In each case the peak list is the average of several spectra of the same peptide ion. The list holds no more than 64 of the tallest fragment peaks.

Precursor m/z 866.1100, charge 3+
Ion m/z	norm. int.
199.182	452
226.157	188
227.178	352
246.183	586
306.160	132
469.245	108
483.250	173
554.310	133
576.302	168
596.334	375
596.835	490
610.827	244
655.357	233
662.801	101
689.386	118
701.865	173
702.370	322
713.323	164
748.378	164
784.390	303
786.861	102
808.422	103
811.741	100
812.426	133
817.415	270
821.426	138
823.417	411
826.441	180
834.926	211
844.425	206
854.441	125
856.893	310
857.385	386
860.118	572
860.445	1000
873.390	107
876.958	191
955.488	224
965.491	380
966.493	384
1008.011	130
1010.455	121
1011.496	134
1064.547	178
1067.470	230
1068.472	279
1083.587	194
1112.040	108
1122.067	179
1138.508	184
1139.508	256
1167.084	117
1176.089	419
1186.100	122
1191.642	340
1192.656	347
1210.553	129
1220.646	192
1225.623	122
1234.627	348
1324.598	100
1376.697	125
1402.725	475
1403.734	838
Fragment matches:
* 246.183 = y2
* 576.302 = y6
* 689.386 = y7
* 826.441 = y8
* 955.488 = y9
* 1083.587 = y10
* 1220.646 = y11
* 610.827 = y11++
* 812.426 = y15++
* 876.958 = y16++
* 1008.011 = y18++
* 1064.547 = y19++
* 1122.067 = y20++
* 1186.100 = y21++
* 1234.627 = y22++
* 823.417 = y22+++
* 226.157 = b2
* 469.245 = b4
* 844.425 = b7
* 1376.697 = b12
* 821.426 = b14++
* 1176.089 = b21++
* 1225.623 = b22++
* 748.378 = b13-H2O++
* 1167.084 = b21-H2O++
* 860.118 = prec-H2O+++
* 860.445 = prec-NH3+++
ID: KPQDLFDEFAGKHKEHLGTGDVK, 99%
Modifications: none | Formula: C116H178N32O36 | Theoretical neutral mass: 2595.3082 Da | Matched intensity: 42% | Bond coverage: 15 of 22 | Protein: 2-oxoglutarate dehydrogenase E1 component (sucA, P0AFG3) | Protein's organism: Escherichia coli

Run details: Taxonomy: Escherichia coli. Which fragmentation method? HCD.